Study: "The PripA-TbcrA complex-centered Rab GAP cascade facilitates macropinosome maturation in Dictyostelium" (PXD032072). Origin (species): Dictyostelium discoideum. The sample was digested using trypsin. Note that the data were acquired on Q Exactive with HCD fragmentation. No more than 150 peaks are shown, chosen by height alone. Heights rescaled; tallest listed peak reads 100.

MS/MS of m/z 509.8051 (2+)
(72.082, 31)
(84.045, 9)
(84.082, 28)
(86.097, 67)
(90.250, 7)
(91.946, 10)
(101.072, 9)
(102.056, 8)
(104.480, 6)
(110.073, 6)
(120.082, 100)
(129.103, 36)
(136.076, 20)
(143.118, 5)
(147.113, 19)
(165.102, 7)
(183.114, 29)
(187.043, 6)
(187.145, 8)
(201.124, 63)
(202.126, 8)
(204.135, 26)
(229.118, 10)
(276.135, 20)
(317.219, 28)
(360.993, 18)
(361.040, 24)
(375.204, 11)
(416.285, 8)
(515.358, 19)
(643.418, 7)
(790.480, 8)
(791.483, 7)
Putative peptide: EVFQVVLGK (0.99)
Elemental formula: C48H79N11O13
Calculated mass: 1017.5859 Da
Bonds covered: 7 of 8
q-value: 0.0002
Precursor neutral mass: 1017.596 Da
Ions assigned: 147.113 = y1 | 204.135 = y2 | 317.219 = y3 | 416.285 = y4 | 515.358 = y5 | 643.418 = y6 | 790.480 = y7 | 229.118 = b2 | 129.103 = y1-18 | 102.056 = a1 | 201.124 = a2 | 276.135 = int. FQ | 375.204 = int. VFQ | 72.082 = imm V | 84.045 = imm E-18 | 84.082 = imm K-17 | 86.097 = imm L/I | 101.072 = imm Q | 120.082 = imm F | 202.126 = a2 13C | 791.483 = y7 13C